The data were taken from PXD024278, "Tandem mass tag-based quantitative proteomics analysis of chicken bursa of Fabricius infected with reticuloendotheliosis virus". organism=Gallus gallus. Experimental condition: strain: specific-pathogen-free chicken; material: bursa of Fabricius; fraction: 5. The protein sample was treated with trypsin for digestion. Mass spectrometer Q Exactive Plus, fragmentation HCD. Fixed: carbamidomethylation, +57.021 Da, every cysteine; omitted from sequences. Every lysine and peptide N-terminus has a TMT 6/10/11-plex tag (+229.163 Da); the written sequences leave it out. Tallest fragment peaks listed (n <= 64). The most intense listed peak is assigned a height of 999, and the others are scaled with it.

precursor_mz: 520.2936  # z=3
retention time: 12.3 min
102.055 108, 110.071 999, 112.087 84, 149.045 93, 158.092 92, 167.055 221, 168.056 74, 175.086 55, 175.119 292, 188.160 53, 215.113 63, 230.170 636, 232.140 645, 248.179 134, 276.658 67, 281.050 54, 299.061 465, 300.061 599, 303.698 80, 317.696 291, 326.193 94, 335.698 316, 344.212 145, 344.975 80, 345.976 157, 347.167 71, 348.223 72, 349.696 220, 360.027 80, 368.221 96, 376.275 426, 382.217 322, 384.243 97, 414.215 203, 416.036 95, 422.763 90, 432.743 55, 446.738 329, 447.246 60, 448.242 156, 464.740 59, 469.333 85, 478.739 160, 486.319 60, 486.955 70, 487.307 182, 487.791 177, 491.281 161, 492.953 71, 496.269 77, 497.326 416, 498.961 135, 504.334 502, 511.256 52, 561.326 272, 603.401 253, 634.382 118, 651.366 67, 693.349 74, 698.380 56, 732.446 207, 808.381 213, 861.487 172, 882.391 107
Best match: M(+15.99)ALHEEVQK [0.99]
Modified residues: oxidation on M1
Calculated monoisotopic mass: 1557.8591 Da
Precursor error: -0.1 ppm
Matched intensity: 45%
Precursor neutral mass: 1557.859 Da
Order taken from the database: M1-A2
Fragment ions: 376.28 (y1), 504.33 (y2), 603.40 (y3), 732.45 (y4), 861.49 (y5), 448.24 (b2), 561.33 (b3), 698.38 (b4), 349.70 (b4++), 414.22 (b5++), 478.74 (b6++), 486.32 (y2-H2O), 487.31 (y2-NH3), 384.24 (b2-CH4SO), 497.33 (b3-CH4SO), 634.38 (b4-CH4SO), 498.96 (parent-CH4SO+++), 102.06 (imm(E)), 110.07 (imm(H)), 230.17 (whole tag)